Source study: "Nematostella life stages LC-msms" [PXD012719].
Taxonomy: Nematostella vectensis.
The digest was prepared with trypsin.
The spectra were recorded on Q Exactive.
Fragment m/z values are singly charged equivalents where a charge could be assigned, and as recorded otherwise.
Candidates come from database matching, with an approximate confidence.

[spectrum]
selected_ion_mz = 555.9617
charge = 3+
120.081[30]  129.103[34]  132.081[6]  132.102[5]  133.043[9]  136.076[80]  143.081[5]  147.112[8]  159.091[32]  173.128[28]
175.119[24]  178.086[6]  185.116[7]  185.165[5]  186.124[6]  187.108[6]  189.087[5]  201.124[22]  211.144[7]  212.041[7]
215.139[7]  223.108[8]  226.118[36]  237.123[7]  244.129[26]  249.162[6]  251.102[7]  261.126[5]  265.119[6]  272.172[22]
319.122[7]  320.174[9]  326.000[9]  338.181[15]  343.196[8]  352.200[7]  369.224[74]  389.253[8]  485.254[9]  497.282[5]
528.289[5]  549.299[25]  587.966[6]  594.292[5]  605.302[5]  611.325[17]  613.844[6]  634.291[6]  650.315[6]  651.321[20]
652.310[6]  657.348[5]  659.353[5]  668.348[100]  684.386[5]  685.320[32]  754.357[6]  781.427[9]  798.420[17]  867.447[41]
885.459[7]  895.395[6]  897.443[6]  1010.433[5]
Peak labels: 175.119: y1 +R; 272.172: y2 +P; 369.224: y3 +P; 185.116: y3^2+; 497.282: y4 +Q; 611.325: y5 +N; 668.348: y6 +G; 781.427: y7 +L; 201.124: b2 +SI; 338.181: b3 +H; 485.254: b4 +F; 685.320: b6 +AE; 798.420: b7 +I; 885.459: b8 +S; 528.289: b10^2+ +LG; 352.200: y3-17; 594.292: y5-17; 651.321: y6-17; 320.174: b3-18; 867.447: b8-18; 173.128: a2; 226.118: internal-QP; 120.081: F immonium
Possible identities:
- SIHFAEISLGNQPPR (0.99)
Precursor mass error: -0.1 ppm; Explained intensity: 56%; Backbone bonds with an ion: 12 of 14; Measured neutral mass: 1664.863 Da